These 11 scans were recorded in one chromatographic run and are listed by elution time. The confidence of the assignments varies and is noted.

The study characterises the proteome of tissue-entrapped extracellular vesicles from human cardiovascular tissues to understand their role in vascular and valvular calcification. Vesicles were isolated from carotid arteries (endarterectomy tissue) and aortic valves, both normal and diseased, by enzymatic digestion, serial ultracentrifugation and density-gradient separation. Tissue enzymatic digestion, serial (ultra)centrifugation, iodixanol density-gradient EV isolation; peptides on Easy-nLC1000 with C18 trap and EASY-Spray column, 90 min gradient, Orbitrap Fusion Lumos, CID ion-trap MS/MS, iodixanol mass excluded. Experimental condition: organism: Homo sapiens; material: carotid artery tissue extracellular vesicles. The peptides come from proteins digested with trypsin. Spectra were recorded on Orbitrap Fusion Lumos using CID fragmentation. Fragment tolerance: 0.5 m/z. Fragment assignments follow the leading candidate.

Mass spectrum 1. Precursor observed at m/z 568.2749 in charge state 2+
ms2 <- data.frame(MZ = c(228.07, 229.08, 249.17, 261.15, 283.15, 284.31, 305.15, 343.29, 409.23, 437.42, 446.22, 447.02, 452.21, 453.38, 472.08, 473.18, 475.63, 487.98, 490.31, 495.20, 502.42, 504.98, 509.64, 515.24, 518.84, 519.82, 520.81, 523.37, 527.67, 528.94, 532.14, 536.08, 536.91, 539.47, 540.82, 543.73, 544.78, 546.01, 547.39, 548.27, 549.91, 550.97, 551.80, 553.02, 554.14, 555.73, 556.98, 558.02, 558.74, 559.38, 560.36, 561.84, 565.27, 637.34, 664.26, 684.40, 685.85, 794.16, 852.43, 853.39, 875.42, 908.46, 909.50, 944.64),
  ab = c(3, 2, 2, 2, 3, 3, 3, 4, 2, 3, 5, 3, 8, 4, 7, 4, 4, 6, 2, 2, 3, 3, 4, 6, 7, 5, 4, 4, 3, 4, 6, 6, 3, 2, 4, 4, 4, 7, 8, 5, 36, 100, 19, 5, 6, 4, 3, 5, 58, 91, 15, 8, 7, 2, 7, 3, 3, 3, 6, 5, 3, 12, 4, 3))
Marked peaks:
228.07  b2
343.29  b3
452.21  y3
559.38  precursor-18^2
565.27  y4
664.26  y5
684.40  b6
908.46  y7
909.50  y7 iso1
Top hit: LNDEVIM(+31.99)NR 0.90
Chemical formula: C45H78N14O18S
Monoisotopic mass: 1134.5339 Da
Order taken from the database: L1-N2, M7-R9

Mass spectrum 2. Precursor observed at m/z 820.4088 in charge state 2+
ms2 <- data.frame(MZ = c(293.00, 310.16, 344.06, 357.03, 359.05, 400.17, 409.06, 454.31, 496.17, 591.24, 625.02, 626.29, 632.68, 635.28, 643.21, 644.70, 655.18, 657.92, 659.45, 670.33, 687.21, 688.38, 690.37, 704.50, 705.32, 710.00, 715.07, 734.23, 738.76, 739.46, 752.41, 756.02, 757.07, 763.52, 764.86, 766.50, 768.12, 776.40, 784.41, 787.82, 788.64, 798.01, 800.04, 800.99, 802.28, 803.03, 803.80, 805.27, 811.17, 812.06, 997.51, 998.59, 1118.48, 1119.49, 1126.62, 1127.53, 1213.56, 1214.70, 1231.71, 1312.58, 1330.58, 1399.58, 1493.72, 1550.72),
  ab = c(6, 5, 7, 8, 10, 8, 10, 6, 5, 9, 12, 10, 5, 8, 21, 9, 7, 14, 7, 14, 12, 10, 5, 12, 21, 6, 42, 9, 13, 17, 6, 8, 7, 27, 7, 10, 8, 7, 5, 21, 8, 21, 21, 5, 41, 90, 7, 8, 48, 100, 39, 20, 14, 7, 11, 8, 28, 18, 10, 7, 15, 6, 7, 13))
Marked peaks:
293.00  y2-17
310.16  y2
409.06  b4-18 or y3
496.17  b5-18
626.29  b6-17
635.28  y5
643.21  b6
657.92  y11^2
715.07  y12^2
763.52  y13^2
811.17  precursor-18^2
997.51  y8
998.59  y8 iso1
1118.48  b10
1119.49  b10 iso1
1126.62  y9
1127.53  y9 iso1
1213.56  y10
1214.70  y10 iso1
1312.58  b12-18
1330.58  b12
1493.72  b13
Top hit: NPNTSEPQHLLVM(+31.99)K 0.90
Chemical formula: C69H114N20O24S
Monoisotopic mass: 1638.8036 Da
Order taken from the database: P7-H9, L11-V12

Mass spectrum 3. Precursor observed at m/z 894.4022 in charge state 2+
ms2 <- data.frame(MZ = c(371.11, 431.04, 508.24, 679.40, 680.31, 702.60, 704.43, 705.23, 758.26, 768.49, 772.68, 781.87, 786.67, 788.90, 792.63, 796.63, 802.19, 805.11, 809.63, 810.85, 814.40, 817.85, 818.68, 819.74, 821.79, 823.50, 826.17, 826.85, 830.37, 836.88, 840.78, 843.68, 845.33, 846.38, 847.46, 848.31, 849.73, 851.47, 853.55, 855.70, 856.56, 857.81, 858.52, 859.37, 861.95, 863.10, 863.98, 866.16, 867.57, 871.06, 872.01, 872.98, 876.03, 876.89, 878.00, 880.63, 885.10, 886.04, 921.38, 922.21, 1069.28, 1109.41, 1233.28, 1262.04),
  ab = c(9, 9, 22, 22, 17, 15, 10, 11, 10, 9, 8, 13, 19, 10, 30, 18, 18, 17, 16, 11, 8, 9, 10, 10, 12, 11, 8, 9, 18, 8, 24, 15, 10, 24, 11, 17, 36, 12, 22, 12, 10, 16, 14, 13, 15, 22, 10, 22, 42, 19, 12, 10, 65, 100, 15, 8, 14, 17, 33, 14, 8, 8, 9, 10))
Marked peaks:
508.24  y4
679.40  y6
768.49  b7
792.63  y7
867.57  b8
921.38  y8
922.21  y8 iso1
1109.41  b10
Top hit: M(+15.99)TNGAM(+31.99)NVEIGNPTYK 0.35

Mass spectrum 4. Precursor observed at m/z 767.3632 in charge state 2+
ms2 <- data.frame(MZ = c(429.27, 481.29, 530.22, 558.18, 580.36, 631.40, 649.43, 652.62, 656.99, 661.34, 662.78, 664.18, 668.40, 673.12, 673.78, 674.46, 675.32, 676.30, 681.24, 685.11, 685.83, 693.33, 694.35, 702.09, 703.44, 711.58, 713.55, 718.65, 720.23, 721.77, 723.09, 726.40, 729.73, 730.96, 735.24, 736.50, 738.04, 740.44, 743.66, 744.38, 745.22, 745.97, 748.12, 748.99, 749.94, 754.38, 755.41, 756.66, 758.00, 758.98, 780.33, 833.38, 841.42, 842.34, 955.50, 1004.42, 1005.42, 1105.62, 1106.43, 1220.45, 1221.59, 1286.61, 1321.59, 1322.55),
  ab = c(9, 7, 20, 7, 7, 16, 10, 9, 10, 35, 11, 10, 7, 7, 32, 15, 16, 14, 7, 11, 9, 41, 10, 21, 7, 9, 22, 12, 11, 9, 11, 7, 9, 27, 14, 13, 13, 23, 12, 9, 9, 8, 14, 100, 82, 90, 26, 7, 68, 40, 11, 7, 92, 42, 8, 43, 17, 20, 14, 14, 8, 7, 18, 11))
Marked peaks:
429.27  b4
530.22  b5
558.18  y4
661.34  y11^2
675.32  b6-18
693.33  b6
694.35  b6 iso1
754.38  y6
755.41  y6 iso1
758.00  precursor-18^2
780.33  b7
841.42  y7
842.34  y7 iso1
1004.42  y8
1005.42  y8 iso1
1105.62  y9 or b10-18
1220.45  y10
1221.59  y10 iso1
1286.61  b11
1321.59  y11
1322.55  y11 iso1
Top hit: LVTDTYSPVM(+15.99)M(+31.99)TK 0.85
Chemical formula: C65H108N14O24S2
Monoisotopic mass: 1532.7102 Da
Order taken from the database: L1-V2, P8-V9, M10-M11, T12-K13

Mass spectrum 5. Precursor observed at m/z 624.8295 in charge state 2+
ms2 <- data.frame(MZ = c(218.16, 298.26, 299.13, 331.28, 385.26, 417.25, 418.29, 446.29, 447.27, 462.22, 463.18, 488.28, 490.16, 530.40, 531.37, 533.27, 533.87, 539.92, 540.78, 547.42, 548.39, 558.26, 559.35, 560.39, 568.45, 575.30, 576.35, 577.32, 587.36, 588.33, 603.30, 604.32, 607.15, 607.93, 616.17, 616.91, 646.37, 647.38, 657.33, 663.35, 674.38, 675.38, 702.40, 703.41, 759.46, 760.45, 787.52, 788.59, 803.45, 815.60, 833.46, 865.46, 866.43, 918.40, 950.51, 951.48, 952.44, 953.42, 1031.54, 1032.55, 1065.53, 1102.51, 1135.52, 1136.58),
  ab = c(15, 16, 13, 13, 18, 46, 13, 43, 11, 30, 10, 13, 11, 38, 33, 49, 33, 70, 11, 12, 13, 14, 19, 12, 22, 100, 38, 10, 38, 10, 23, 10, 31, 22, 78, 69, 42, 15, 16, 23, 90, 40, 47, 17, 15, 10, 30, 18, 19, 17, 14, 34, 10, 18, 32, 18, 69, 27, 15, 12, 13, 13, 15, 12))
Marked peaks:
218.16  y2
331.28  y3
446.29  y4
447.27  y4 iso1
462.22  b4
463.18  b4 iso1
539.92  y9^2
558.26  b5-17 or y5-17
568.45  y10^2
575.30  y5
576.35  y5 iso1
616.17  precursor-18^2
657.33  b6-17 or y6-17
674.38  y6
675.38  y6 iso1
787.52  y7
788.59  y7 iso1
803.45  b7
918.40  b8
950.51  y8
951.48  y8 iso1
1031.54  b9
1032.55  b9 iso1
1102.51  b10
1135.52  y10
1136.58  y10 iso1
Top hit: LGQM(+31.99)LVEDIAK 0.90
Chemical formula: C53H93N13O19S
Monoisotopic mass: 1247.6431 Da
Order taken from the database: none

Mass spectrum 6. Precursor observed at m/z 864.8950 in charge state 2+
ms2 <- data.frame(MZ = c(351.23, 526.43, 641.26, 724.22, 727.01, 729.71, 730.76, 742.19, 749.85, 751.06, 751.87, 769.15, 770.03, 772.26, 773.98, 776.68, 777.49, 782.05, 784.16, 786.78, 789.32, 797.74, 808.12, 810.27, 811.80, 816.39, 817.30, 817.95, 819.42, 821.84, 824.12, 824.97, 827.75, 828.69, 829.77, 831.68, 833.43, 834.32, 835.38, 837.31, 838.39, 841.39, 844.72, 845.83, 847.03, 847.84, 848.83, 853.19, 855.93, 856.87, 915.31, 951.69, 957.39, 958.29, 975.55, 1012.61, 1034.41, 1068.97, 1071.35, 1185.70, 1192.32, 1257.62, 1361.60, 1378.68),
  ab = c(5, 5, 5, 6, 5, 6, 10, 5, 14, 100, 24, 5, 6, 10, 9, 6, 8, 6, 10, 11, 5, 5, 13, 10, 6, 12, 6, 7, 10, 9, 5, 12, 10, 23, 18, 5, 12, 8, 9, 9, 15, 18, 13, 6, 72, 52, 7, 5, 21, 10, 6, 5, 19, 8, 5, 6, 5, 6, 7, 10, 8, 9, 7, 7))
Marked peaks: none
Top hit: no confident match

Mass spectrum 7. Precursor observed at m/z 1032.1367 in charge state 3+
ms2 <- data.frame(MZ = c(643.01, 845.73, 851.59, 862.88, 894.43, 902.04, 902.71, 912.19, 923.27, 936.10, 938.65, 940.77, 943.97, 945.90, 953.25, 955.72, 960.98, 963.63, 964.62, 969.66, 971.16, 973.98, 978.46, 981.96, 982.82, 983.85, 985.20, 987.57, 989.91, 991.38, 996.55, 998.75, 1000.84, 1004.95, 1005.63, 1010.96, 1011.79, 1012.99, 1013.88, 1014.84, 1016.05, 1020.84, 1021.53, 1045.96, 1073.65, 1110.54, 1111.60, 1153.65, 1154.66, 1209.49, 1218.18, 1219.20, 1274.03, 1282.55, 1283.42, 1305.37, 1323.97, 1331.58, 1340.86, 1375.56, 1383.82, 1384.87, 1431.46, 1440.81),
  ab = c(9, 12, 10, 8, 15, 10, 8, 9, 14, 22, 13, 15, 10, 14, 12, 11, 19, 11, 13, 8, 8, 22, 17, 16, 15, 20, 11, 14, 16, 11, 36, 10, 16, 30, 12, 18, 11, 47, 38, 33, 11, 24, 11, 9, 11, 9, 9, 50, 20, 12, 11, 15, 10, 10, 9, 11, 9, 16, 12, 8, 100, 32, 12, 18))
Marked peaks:
945.90  y16^2
963.63  y8
973.98  b17^2
1153.65  y20^2
1218.18  y21^2
1282.55  y22^2
1383.82  y24^2
Top hit: TNISDEESEQATEM(+31.99)LVHNAQNLM(+15.99)QSVK 0.35

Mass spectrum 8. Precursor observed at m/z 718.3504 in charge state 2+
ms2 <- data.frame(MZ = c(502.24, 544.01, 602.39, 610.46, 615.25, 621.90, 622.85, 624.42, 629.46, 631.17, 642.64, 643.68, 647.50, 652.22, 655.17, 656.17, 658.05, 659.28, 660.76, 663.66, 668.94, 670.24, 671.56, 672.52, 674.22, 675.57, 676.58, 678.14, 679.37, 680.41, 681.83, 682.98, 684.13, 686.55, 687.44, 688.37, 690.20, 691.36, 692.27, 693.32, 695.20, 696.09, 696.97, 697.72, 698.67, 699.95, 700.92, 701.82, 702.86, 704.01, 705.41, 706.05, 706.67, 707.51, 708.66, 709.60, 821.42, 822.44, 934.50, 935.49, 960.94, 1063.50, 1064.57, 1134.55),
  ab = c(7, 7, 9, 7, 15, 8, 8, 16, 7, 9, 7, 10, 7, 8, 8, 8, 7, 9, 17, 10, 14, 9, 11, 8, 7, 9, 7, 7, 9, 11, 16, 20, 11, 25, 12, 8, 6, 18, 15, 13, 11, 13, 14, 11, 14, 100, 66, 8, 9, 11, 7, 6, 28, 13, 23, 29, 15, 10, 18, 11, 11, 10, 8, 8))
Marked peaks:
502.24  b5
615.25  b6
624.42  y10^2
674.22  y5-18
709.60  precursor-18^2
821.42  y6
822.44  y6 iso1
934.50  y7
935.49  y7 iso1
1063.50  y8
1064.57  y8 iso1
1134.55  y9
Top hit: STLAEIEDW(+15.99)LDK 0.35

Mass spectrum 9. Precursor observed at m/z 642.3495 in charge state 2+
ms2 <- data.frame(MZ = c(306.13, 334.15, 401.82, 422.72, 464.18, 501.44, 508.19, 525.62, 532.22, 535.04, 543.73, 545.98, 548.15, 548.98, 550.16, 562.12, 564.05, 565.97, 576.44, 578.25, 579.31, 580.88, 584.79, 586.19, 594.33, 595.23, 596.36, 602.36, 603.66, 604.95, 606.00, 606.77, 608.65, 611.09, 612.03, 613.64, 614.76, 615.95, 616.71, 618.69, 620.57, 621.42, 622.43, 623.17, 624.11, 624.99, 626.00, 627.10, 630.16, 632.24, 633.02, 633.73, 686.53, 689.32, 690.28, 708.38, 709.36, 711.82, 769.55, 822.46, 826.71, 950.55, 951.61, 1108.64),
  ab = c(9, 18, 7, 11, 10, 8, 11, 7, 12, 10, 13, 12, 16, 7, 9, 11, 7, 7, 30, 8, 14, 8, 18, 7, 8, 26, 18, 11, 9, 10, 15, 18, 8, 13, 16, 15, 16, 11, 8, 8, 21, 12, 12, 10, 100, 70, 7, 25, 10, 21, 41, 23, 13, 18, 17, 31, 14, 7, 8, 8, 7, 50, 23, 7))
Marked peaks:
306.13  a3
334.15  b3
508.19  y4
595.23  y5
633.02  precursor-18^2
689.32  b6
708.38  y6
709.36  y6 iso1
950.55  y8
951.61  y8 iso1
Top hit: M(+31.99)GIEILSFTIK 0.85
Chemical formula: C58H98N12O18S
Monoisotopic mass: 1282.6843 Da
Order taken from the database: M1-I3, E4-I5, F8-K11

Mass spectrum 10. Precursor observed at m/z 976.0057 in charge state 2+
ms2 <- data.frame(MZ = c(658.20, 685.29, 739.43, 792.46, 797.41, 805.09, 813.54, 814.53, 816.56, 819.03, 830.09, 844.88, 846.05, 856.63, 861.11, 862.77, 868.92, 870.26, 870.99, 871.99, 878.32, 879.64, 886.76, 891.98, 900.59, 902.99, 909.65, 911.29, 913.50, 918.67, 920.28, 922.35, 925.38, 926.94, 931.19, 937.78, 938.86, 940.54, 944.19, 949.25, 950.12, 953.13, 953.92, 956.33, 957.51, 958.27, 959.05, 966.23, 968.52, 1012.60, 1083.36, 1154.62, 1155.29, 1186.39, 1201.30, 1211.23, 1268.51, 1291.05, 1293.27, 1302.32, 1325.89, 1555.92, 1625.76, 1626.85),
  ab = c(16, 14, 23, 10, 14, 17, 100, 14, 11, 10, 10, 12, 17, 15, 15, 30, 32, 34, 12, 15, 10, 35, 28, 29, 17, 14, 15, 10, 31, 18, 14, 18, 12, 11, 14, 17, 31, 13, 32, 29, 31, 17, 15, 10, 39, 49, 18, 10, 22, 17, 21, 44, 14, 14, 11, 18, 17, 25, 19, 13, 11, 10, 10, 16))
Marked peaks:
739.43  y6
797.41  b7
813.54  y15^2
870.26  y16^2
968.52  y9
1012.60  a10
1154.62  y11
1625.76  y15
Top hit: VILPNFLAN(+0.98)GGDGFQM(+15.99)IK 0.35

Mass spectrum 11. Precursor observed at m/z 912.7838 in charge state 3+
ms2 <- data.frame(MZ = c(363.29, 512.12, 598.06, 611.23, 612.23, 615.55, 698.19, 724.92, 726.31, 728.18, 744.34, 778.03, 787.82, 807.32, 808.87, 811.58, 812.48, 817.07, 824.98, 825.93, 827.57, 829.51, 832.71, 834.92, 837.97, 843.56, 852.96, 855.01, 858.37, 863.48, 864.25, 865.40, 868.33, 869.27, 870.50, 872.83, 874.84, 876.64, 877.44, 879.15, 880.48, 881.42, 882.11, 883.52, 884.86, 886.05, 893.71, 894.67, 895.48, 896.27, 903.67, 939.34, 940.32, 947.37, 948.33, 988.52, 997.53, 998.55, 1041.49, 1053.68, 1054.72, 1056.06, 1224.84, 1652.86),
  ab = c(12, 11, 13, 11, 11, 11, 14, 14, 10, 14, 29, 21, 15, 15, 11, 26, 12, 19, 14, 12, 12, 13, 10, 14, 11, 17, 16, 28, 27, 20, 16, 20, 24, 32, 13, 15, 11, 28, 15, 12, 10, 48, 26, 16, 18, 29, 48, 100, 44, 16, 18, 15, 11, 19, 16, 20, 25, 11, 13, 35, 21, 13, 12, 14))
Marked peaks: none
Top hit: unknown